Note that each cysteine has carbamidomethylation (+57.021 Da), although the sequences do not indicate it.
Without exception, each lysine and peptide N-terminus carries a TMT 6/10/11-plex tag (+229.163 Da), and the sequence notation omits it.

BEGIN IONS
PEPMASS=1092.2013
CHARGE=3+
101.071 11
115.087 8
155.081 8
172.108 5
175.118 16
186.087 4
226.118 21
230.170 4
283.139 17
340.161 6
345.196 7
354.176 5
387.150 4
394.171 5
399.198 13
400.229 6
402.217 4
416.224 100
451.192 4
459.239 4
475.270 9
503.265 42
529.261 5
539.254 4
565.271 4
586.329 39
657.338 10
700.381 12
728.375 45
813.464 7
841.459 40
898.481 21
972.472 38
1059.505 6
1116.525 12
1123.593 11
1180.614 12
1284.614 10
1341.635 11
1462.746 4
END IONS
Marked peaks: {"175.118": "y1", "416.224": "y4", "586.329": "y6", "972.472": "y10", "1059.505": "y11", "1116.525": "y12", "1284.614": "y14", "1341.635": "y15", "345.196": "b1", "402.217": "b2", "503.265": "b3", "657.338": "b5", "728.375": "b6", "841.459": "b7", "898.481": "b8", "1123.593": "b10", "1180.614": "b11", "1462.746": "b14", "399.198": "y4-NH3", "475.270": "a3", "700.381": "a6", "813.464": "a7", "155.081": "internal PG", "186.087": "internal QG", "226.118": "internal PQ", "283.139": "internal GPQ", "340.161": "internal GPQG", "354.176": "internal PQGA", "387.150": "internal P[Oxidation]GTD", "539.254": "internal PQGAQG", "565.271": "internal PQGPQG", "101.071": "immonium Q", "230.170": "cleaved tag"}
Possible identities: {"DGTPGAIGPQGPQGAQGSQGPAGSP[Oxidation]GTDGIP[Oxidation]GAR": "70%"}

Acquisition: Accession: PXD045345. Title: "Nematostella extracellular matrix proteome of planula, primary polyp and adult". The sample comes from Nematostella vectensis. Sample details: material: decellularized mesoglea (extracellular matrix). Digestion was done with trypsin. Acquisition was done on Q Exactive.